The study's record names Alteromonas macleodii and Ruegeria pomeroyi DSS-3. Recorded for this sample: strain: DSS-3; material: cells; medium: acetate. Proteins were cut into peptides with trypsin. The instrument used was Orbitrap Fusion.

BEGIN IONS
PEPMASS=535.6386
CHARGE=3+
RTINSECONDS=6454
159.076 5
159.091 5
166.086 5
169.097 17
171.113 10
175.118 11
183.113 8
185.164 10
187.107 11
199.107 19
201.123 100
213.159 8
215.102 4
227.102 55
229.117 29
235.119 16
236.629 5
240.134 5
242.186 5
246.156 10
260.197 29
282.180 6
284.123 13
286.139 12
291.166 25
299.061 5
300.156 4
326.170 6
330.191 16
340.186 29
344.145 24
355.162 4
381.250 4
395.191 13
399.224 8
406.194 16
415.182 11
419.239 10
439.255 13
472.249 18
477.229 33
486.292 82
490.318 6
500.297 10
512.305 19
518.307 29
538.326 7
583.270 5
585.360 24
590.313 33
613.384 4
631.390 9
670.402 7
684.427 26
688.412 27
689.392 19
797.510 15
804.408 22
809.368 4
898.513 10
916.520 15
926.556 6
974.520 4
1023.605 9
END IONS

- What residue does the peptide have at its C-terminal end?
  K = lysine.

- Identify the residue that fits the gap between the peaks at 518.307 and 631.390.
  The residue mass of leucine or isoleucine (L/I) is 113.084, which matches the gap of 113.083.

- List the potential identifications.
  1. HPLAVIGLDVLADGSK 99%

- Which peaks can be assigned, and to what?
  477.229 is y5 | 590.313 is y6 | 518.307 is b5 | 688.412 is b7 | 291.166 is y3 | 804.408 is y8 | 235.119 is b2 | 330.191 is b3-H2O | 406.194 is y4 | 916.520 is b9 | 286.139 is int. GLD | 419.239 is b4 | 500.297 is b5-H2O | 898.513 is b9-H2O | 631.390 is b6 | 399.224 is int. IGLD | 670.402 is b7-H2O | 282.180 is int. PLA | 613.384 is b6-H2O | 381.250 is int. PLAV | 974.520 is y10 | 300.156 is int. LAD